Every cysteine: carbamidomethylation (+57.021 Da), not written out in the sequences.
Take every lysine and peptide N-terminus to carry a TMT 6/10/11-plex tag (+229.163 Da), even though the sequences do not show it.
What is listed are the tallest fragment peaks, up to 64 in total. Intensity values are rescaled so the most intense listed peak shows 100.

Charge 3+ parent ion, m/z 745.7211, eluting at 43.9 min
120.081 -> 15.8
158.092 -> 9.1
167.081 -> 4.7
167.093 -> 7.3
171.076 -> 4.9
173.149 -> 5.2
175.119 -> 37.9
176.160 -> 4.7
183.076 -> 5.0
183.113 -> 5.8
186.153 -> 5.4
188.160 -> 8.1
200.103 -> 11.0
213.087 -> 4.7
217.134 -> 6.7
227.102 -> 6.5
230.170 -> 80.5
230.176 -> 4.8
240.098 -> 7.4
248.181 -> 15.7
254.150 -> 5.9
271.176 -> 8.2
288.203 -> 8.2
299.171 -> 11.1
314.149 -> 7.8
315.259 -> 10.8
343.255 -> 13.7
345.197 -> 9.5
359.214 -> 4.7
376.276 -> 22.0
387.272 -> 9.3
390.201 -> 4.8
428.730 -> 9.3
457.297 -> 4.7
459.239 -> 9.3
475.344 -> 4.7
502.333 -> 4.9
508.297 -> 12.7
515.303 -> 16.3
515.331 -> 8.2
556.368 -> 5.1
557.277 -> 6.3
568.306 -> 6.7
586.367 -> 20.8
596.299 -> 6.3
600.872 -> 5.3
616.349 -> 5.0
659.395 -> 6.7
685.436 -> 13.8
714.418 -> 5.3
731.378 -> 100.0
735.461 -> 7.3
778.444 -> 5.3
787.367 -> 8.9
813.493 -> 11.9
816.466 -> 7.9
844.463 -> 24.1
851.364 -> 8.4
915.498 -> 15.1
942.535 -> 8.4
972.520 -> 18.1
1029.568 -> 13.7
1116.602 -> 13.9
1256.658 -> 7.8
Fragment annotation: y1 175.119, y2 288.203, y3 387.272, y4 515.331, y5 586.367, y6 685.436, y7 813.493, y8 942.535, y9 1029.568, y10 1116.602, b1 343.255, b3 515.303, b4 616.349, b5 731.378, b6 844.463, b7 915.498, b8 972.520, y1-NH3 158.092, y2-NH3 271.176, y12-CH4SO 1256.658, a1 315.259, a6 816.466, int AQ 200.103, int QVA 299.171, cleaved tag 230.170
Assignment: IGDTDLAGM[Oxidation]SSEQVAQVLR - 99%
PTMs: oxidation on M9 | Calculated mass: 2234.1416 Da | Error: -0.0 ppm | Intensity explained: 63% | Bonds covered: 17 of 18 | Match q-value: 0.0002 | Protein match: Multiple PDZ domain protein (Mpdz, O55164) | Residues: 306-324 | Taxon: Rattus norvegicus | Observed mass: 2234.141 Da | Residues whose order the peaks leave open: G2-D3

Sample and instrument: Sample origin: Rattus norvegicus. The digest was prepared with trypsin. Tandem mass spectra were obtained on Orbitrap Fusion by means of HCD fragmentation.